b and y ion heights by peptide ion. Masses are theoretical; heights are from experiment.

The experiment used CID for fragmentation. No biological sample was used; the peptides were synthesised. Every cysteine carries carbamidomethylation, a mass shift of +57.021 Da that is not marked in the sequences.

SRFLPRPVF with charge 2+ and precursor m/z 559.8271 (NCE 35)
166.086 | 3 = y1,
244.140 | 23 = b2,
265.155 | 3 = y2,
301.176 | 3 = b5^2+,
308.184 | 1 = y5^2+,
362.207 | 17 = y3,
364.726 | 3 = y6^2+,
379.227 | 86 = b6^2+,
391.209 | 10 = b3,
438.261 | 1 = y7^2+,
477.288 | 89 = b8^2+,
504.293 | 59 = b4,
516.311 | 10 = y8^2+,
518.309 | 7 = y4,
601.346 | 5 = b5,
615.361 | 100 = y5,
728.445 | 45 = y6,
757.447 | 18 = b6,
854.500 | 2 = b7,
875.514 | 93 = y7,
953.568 | 2 = b8,
1031.615 | 1 = y8

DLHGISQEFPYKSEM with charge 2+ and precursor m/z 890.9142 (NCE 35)
279.101 | 1 = y2,
366.133 | 11 = y3,
366.177 | 11 = b3,
376.190 | 1 = b7^2+,
423.199 | 11 = b4,
451.210 | 1 = y7^2+,
494.228 | 10 = y4,
514.246 | 1 = b9^2+,
536.283 | 22 = b5,
562.772 | 1 = b10^2+,
623.276 | 7 = y10^2+,
623.315 | 7 = b6,
644.304 | 1 = b11^2+,
657.291 | 3 = y5,
708.329 | 5 = y12^2+,
708.351 | 5 = b12^2+,
751.373 | 18 = b7,
751.867 | 18 = b13^2+,
754.344 | 74 = y6,
776.859 | 43 = y13^2+,
816.389 | 67 = b14^2+,
833.401 | 31 = y14^2+,
880.416 | 20 = b8,
901.412 | 16 = y7,
1027.484 | 100 = b9,
1030.455 | 6 = y8,
1124.537 | 4 = b10,
1158.514 | 4 = y9,
1245.546 | 30 = y10,
1287.600 | 25 = b11,
1358.630 | 7 = y11,
1415.651 | 38 = y12,
1415.695 | 38 = b12,
1502.727 | 1 = b13,
1552.710 | 1 = y13,
1631.770 | 1 = b14

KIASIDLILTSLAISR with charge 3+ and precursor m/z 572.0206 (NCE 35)
175.119 | 4 = y1,
188.121 | 1 = y3^2+,
200.631 | 1 = b4^2+,
242.186 | 2 = b2,
257.173 | 1 = b5^2+,
262.151 | 21 = y2,
280.182 | 1 = y5^2+,
313.223 | 2 = b3,
314.687 | 2 = b6^2+,
323.698 | 2 = y6^2+,
371.229 | 2 = b7^2+,
374.222 | 6 = y7^2+,
375.235 | 68 = y3,
400.255 | 3 = b4,
427.771 | 16 = b8^2+,
430.764 | 16 = y8^2+,
446.272 | 100 = y4,
484.313 | 16 = b9^2+,
487.306 | 4 = y9^2+,
513.340 | 7 = b5,
534.837 | 27 = b10^2+,
543.848 | 10 = y10^2+,
559.356 | 34 = y5,
578.353 | 6 = b11^2+,
601.361 | 1 = y11^2+,
628.366 | 7 = b6,
634.895 | 46 = b12^2+,
646.388 | 45 = y6,
657.903 | 3 = y12^2+,
670.413 | 72 = b13^2+,
701.419 | 1 = y13^2+,
726.955 | 28 = b14^2+,
736.938 | 6 = y14^2+,
741.451 | 19 = b7,
747.436 | 37 = y7,
770.471 | 30 = b15^2+,
793.480 | 3 = y15^2+,
854.535 | 27 = b8,
860.520 | 13 = y8,
967.619 | 7 = b9,
973.604 | 1 = y9,
1068.666 | 2 = b10,
1086.688 | 1 = y10,
1155.698 | 2 = b11,
1268.782 | 1 = b12,
1314.799 | 1 = y12,
1339.820 | 1 = b13

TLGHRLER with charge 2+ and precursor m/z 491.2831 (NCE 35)
175.119 | 54 = y1,
205.113 | 1 = b4^2+,
215.139 | 7 = b2,
272.160 | 2 = b3,
283.164 | 1 = b5^2+,
287.177 | 2 = y4^2+,
304.162 | 3 = y2,
339.706 | 2 = b6^2+,
355.706 | 46 = y5^2+,
384.217 | 22 = y6^2+,
404.227 | 6 = b7^2+,
409.219 | 5 = b4,
417.246 | 16 = y3,
440.759 | 10 = y7^2+,
565.320 | 9 = b5,
573.347 | 4 = y4,
678.405 | 5 = b6,
710.406 | 1 = y5,
767.427 | 4 = y6,
807.447 | 100 = b7,
880.511 | 1 = y7

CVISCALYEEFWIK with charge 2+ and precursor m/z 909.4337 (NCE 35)
260.106 | 8 = b2,
260.197 | 8 = y2,
373.190 | 21 = b3,
446.276 | 27 = y3,
460.222 | 7 = b4,
564.292 | 1 = y8^2+,
593.345 | 35 = y4,
620.253 | 6 = b5,
679.826 | 2 = y10^2+,
691.290 | 18 = b6,
722.387 | 36 = y5,
723.342 | 14 = y11^2+,
779.884 | 17 = y12^2+,
804.374 | 37 = b7,
829.418 | 1 = y13^2+,
851.430 | 65 = y6,
967.438 | 23 = b8,
1014.493 | 100 = y7,
1096.480 | 17 = b9,
1127.577 | 49 = y8,
1198.614 | 42 = y9,
1225.523 | 21 = b10,
1358.645 | 31 = y10,
1372.591 | 25 = b11,
1445.677 | 81 = y11,
1558.671 | 59 = b12,
1558.761 | 59 = y12,
1657.829 | 1 = y13,
1671.755 | 14 = b13